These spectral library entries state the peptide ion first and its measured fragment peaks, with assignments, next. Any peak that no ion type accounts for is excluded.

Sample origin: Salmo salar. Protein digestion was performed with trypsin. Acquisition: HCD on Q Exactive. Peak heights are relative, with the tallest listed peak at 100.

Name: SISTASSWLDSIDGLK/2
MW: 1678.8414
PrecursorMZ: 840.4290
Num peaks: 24
129.103 14 y1-H2O
130.087 6 y1-NH3
143.119 9 internal GL-CO
147.113 11 y1
159.092 8 W immonium
171.077 19 internal ST-H2O
171.113 5 internal GL
173.129 100 a2
189.087 8 internal ST
201.124 47 b2
242.114 16 internal STA-H2O
260.125 5 internal STA
270.145 8 b3-H2O
288.156 6 b3
317.219 13 y3
371.192 8 b4-H2O
432.245 10 y4
442.231 5 b5-H2O
632.364 12 y6
747.393 16 y7
860.473 15 y8
1046.556 10 y9
1133.573 7 y10
1220.619 12 y11
Confidence in the match: 0.99

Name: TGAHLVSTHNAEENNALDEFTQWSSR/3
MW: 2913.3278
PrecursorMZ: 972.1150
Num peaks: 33
110.072 100 H immonium
158.092 13 y1-NH3
159.076 16 b2
175.119 19 y1
186.088 15 internal NA
251.151 17 internal HL
262.151 21 y2
339.177 45 a4
349.185 46 y3
367.172 61 b4
452.260 34 a5
452.737 22 b9 2+
480.256 77 b5
509.757 65 b10 2+
535.261 48 y4
545.275 43 b11 2+
579.325 45 b6
609.795 46 b12 2+
663.320 34 y5
674.316 37 b13 2+
731.341 34 b14 2+
764.368 50 y6
779.852 17 b15-NH3 2+
780.348 19 b15-NH3 2+ isotope
788.361 42 b15 2+
815.370 31 b16-NH3 2+
823.880 50 b16 2+
911.432 44 y7
1040.479 42 y8
1089.544 13 b11
1155.505 74 y9
1268.591 49 y10
1339.634 14 y11
Confidence in the match: 0.99